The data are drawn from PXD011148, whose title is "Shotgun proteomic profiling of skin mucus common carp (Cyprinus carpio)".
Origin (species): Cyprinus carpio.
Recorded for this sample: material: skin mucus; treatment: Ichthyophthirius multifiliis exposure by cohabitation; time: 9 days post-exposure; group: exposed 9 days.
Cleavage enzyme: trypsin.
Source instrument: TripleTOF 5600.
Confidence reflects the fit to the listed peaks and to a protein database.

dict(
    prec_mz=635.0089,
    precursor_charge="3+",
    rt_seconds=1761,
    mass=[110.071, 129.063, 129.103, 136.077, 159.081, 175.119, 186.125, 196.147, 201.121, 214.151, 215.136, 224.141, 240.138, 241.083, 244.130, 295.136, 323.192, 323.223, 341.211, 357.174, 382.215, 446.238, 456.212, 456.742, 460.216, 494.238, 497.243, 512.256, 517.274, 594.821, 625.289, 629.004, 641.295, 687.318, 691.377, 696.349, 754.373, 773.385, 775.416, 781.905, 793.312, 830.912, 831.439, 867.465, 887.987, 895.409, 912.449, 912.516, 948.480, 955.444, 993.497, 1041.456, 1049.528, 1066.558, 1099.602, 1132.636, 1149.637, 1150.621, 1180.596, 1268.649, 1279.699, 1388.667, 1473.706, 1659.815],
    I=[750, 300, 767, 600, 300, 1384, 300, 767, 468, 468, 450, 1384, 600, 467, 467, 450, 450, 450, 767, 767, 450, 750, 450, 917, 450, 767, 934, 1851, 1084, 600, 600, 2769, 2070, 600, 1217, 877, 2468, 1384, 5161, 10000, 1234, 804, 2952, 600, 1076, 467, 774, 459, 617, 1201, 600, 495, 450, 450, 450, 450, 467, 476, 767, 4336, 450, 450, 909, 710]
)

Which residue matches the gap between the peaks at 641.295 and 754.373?
The match is leucine or isoleucine (L/I): gap 113.078, residue mass 113.084.

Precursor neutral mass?
That works out to 1902.005 Da: (m/z − 1.00728) × 3.

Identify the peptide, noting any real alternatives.
QLVPQRDQALIEEHAR
Conf.: 99%

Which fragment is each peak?
imm H = 110.07, y1 = 175.12, a2 = 214.15, b2-H2O = 224.14, int PQRD = 497.24, y4 = 512.26, precursor-H2O^3 = 629.00, y5 = 641.30, y6 = 754.37, y13-NH3^2 = 773.39, y13^2 = 781.91, y14^2 = 831.44, y7 = 867.47, y15^2 = 887.99, b8-NH3 = 948.48, y9-NH3 = 1049.53, y9 = 1066.56, b10 = 1149.64

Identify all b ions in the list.
b10.

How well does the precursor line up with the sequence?
The calculated m/z is 635.0097, so the error is -1.2 ppm.